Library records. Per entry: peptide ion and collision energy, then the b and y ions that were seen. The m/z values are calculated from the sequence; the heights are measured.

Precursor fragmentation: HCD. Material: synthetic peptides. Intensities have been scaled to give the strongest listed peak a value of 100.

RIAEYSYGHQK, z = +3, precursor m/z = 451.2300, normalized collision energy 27
470.272 (100) b(4)
633.336 (58) b(5)
469.252 (46) y(4)
632.315 (44) y(5)
720.367 (43) b(6)
719.347 (39) y(6)
360.177 (18) y(6)++
341.230 (16) b(3)
316.661 (14) y(5)++
275.171 (10) y(2)
412.230 (9) y(3)
940.452 (8) b(8)
441.709 (7) y(7)++
360.687 (7) b(6)++
147.113 (7) y(1)
539.259 (6) b(9)++
270.192 (4) b(2)
882.410 (4) y(7)
883.431 (4) b(7)
235.130 (3) y(4)++
206.619 (1) y(3)++
235.640 (1) b(4)++

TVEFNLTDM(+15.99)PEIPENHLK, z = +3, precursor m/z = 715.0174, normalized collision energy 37
737.394 (100) y(6)
201.123 (49) b(2)
1076.573 (33) y(9)
591.277 (31) b(5)
330.166 (19) b(3)
850.478 (16) y(7)
397.256 (12) y(3)
511.299 (11) y(4)
147.113 (8) y(1)
369.201 (7) y(6)++
640.341 (7) y(5)
260.197 (6) y(2)
979.521 (5) y(8)
538.790 (3) y(9)++
1439.683 (2) y(12)
920.436 (2) b(8)

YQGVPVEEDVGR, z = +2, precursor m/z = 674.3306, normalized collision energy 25
900.442 (100) y(8)
292.129 (29) b(2)
448.219 (28) b(4)
349.151 (28) b(3)
1056.532 (22) y(10)
450.725 (6) y(8)++
331.209 (3) y(3)
704.321 (3) y(6)
575.278 (2) y(5)
999.511 (2) y(9)
592.799 (1) y(11)++
803.389 (1) y(7)
232.140 (1) y(2)
446.236 (1) y(4)
500.259 (1) y(9)++
644.340 (1) b(6)
175.119 (1) y(1)
545.272 (1) b(5)
1017.452 (1) b(9)
773.383 (1) b(7)
1184.591 (1) y(11)
902.425 (1) b(8)
528.770 (1) y(10)++

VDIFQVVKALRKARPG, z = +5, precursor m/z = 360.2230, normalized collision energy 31
498.825 (100) y(9)++
548.359 (72) y(10)++
597.893 (59) y(11)++
434.777 (54) y(8)++
215.103 (22) b(2)
173.092 (16) y(2)
165.100 (14) y(3)++
661.923 (13) y(12)++
399.259 (11) y(7)++
328.187 (9) b(3)
528.325 (7) y(5)
528.335 (7) y(14)+++